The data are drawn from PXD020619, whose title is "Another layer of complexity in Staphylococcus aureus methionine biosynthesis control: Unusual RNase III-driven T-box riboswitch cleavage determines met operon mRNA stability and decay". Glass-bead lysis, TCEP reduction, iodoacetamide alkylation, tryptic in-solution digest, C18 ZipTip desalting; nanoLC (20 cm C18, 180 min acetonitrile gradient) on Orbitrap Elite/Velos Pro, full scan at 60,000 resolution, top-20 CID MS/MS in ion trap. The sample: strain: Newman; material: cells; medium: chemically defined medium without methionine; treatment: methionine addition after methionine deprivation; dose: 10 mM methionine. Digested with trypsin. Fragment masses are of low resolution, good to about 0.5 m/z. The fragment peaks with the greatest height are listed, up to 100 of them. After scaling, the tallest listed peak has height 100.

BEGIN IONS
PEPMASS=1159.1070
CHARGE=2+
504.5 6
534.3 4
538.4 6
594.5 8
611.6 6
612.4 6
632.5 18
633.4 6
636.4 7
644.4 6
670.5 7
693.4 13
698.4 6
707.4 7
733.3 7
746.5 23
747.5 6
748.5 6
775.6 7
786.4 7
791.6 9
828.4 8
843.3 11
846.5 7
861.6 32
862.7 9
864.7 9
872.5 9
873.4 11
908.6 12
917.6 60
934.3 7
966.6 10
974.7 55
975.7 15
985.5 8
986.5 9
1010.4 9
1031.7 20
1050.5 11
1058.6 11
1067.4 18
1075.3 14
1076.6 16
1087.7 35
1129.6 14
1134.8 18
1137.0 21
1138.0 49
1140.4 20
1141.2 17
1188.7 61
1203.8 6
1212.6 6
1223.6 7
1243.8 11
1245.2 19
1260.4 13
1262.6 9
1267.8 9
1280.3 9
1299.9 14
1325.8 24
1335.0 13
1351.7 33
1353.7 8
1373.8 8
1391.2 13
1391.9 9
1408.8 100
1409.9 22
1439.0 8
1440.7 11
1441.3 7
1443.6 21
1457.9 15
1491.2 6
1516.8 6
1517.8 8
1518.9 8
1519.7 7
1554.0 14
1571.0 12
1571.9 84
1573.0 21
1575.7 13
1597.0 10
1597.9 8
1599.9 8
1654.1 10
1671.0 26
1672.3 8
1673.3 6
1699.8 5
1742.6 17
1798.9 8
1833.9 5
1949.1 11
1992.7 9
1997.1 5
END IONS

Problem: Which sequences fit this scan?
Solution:
#1 ALALDYVYGYTIINDITDRK - high

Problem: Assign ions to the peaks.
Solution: y5 = 632.5, y6 = 747.5, y7 = 861.6, y8 = 974.7, y9 = 1087.7, y10 = 1188.7, y11 = 1351.7, y12 = 1408.8, y13 = 1571.9, y13(2+) = 786.4, y14 = 1671.0, y15 = 1833.9, y15(2+) = 917.6, y16 = 1949.1, y17(2+) = 1031.7, b7 = 746.5, b9 = 966.6, b10 = 1129.6, b14 = 1571.0, b16 = 1798.9, b11-H2O = 1212.6, b12-H2O = 1325.8, b18-H2O = 1997.1, y5 isotope = 633.4, y7 isotope = 862.7, y8 isotope = 975.7, y12 isotope = 1409.9, y13 isotope = 1573.0